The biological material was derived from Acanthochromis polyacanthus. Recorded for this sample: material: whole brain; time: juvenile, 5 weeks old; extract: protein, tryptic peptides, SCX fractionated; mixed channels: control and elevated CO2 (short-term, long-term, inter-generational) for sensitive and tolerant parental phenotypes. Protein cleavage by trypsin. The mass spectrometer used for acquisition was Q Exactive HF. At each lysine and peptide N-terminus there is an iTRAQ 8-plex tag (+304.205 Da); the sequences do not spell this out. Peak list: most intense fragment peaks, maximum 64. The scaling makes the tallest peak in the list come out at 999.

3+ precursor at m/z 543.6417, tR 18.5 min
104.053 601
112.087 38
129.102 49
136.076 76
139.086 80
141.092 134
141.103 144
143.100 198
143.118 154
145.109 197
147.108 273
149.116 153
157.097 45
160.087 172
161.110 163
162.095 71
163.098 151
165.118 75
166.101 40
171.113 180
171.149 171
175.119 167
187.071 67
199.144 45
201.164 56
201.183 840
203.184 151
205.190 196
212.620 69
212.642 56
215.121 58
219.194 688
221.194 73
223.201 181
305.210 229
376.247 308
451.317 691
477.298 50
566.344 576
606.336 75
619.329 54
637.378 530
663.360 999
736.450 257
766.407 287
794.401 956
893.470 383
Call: ATEGMVVADK
Est. probability: 99%
Mods: only the fixed ones
Mass error: -2.0 ppm
Backbone bonds with an ion: 9 of 9
Observed mass: 1627.903 Da
Stretches of unproven order: none
Peak labels: {"451.317": "y(1) +K", "566.344": "y(2) +D", "637.378": "y(3) +A", "736.450": "y(4) +V", "376.247": "b(1) +A", "477.298": "b(2) +T", "606.336": "b(3) +E", "663.360": "b(4) +G", "794.401": "b(5) +M", "893.470": "b(6) +V", "766.407": "a(5)", "143.118": "VA-CO internal", "171.113": "VA internal", "171.149": "VV-CO internal", "187.071": "EG internal", "199.144": "VV internal", "104.053": "M immonium", "305.210": "whole tag"}